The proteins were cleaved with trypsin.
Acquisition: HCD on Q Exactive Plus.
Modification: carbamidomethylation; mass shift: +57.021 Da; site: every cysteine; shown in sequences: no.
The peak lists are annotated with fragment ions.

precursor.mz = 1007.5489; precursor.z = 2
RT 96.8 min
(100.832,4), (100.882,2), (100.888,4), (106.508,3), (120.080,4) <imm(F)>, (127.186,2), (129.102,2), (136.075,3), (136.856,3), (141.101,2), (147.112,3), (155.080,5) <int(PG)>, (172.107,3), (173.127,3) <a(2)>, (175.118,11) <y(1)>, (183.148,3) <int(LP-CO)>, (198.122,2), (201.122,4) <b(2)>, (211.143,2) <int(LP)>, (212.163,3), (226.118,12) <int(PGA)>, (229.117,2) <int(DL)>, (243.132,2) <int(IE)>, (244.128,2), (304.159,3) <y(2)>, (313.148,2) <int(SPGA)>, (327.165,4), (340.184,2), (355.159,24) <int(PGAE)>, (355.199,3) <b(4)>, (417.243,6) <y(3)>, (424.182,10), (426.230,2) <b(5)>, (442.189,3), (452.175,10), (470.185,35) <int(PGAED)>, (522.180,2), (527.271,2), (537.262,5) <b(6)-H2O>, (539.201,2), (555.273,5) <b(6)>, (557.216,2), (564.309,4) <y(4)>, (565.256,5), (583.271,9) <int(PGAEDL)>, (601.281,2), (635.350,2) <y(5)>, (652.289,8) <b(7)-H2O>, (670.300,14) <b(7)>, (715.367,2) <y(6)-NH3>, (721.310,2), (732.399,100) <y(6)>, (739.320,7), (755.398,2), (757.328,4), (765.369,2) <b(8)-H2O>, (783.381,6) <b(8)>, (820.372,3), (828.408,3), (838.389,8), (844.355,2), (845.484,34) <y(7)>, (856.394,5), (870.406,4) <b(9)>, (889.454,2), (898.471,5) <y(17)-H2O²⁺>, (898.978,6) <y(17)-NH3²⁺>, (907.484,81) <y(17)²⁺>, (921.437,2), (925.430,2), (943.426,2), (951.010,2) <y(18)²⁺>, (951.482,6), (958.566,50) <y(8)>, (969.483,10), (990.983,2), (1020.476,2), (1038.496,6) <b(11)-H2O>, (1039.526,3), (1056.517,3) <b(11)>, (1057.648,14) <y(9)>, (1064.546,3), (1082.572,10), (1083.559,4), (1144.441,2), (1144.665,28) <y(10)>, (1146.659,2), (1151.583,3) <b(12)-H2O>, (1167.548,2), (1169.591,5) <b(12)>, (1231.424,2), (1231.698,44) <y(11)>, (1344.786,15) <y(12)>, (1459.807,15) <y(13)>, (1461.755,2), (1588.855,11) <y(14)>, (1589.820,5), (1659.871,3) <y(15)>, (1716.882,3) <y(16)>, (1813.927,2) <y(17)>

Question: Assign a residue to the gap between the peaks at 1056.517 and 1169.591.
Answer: The residue matching the gap of 113.074 is leucine or isoleucine (L/I), residue mass 113.084.

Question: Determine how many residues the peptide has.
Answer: Its length is 19 residues.

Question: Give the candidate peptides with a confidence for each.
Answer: {"LSPGAEDLSSVLLPAFIER": "almost certain, 99%"}

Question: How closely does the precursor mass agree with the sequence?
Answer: We calculate m/z 1007.5464, so the error is +2.5 ppm.

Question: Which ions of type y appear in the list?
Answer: y1, y2, y3, y4, y5, y6, y7, y8, y9, y10, y11, y12, y13, y14, y15, y16, y17 and y18.

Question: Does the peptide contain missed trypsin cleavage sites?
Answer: No.